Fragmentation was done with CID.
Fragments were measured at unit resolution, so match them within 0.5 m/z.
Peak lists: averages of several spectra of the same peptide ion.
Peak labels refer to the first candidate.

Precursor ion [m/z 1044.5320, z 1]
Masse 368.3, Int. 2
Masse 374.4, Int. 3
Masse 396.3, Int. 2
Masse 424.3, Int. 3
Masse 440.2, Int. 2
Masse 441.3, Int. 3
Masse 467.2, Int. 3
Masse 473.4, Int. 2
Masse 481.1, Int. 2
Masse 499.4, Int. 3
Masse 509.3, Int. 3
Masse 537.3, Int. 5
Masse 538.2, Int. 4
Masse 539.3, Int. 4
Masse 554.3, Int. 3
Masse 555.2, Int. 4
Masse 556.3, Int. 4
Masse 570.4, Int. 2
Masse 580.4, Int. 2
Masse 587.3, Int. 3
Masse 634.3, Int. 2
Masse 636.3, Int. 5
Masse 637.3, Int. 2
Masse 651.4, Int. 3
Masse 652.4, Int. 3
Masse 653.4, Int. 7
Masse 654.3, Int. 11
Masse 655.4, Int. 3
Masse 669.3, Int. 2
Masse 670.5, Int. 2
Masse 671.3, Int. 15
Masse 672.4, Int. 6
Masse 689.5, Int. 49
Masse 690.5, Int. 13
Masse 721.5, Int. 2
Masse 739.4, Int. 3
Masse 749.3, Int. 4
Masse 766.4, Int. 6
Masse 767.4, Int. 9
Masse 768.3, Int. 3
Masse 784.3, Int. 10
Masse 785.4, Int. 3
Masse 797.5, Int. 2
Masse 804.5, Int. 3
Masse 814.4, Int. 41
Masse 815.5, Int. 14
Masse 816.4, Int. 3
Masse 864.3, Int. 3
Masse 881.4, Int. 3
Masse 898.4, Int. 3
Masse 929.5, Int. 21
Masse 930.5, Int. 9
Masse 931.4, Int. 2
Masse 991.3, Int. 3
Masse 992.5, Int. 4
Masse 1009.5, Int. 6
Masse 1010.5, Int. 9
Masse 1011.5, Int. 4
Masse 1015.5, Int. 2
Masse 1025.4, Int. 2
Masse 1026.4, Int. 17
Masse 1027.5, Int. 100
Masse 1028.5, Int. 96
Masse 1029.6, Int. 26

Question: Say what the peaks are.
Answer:
* 814.4 = y8
* 929.5 = y9
* 671.3 = b7
* 784.3 = b8
* 1026.4 = p-H2O
* 1027.5 = p-NH3
* 672.4 = b7 iso1
* 785.4 = b8 iso1
* 815.5 = y8 iso1
* 930.5 = y9 iso1

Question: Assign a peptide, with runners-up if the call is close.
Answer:
- DDGGLNVINK (confidence 99%)

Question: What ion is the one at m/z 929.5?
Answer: m/z: 929.5 | Ion: y9 | Description: the last 9 residues (DGGLNVINK), charge 1+

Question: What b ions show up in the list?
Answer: b7 and b8.

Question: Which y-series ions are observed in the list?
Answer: y8 and y9.